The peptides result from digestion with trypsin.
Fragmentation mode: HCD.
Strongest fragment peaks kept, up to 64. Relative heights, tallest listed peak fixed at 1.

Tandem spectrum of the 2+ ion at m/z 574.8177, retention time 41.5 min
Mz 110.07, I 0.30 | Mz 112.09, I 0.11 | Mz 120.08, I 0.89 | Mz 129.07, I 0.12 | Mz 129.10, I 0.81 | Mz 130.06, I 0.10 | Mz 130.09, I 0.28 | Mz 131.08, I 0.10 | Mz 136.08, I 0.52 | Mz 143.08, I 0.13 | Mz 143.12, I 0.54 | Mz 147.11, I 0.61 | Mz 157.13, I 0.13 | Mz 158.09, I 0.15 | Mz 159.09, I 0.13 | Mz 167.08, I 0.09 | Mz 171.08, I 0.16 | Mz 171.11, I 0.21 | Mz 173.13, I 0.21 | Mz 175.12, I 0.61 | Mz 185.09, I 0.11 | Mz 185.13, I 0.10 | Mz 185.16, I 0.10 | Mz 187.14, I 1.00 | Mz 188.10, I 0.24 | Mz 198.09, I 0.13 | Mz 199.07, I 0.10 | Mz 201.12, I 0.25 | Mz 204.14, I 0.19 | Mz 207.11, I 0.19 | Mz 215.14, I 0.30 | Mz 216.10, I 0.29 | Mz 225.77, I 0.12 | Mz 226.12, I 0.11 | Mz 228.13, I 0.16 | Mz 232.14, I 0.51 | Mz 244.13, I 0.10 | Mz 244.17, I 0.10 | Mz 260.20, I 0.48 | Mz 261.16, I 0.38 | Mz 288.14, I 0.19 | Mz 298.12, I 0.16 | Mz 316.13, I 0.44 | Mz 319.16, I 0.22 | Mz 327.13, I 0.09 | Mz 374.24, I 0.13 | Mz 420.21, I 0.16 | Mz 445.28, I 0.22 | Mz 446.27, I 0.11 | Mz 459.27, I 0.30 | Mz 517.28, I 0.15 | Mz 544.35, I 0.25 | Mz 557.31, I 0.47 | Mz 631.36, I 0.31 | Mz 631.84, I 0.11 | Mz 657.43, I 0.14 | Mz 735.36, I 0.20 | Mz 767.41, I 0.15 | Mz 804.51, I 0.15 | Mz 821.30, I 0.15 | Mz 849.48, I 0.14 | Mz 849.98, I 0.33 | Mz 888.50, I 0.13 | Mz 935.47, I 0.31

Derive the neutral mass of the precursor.
The expression (m/z − 1.00728) × 2 evaluates to 1147.621 Da.

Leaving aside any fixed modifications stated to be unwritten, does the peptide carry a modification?
None.

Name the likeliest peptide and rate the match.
{"NTEFIVALNK": "99%"}

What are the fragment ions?
mz,ion
120.08,imm F
129.10,y1-H2O
147.11,y1
261.16,y2
216.10,b2
130.09,y1-NH3
544.35,y5
188.10,a2
445.28,y4
804.51,y7
657.43,y6
888.50,b8
374.24,y3
198.09,b2-H2O
199.07,b2-NH3
244.13,y2-NH3
327.13,b3-H2O

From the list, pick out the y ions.
y1, y2, y3, y4, y5, y6 and y7.

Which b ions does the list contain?
b2 and b8.

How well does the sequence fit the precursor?
Expected m/z 574.8191; deviation -2.5 ppm.

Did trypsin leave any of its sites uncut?
Zero.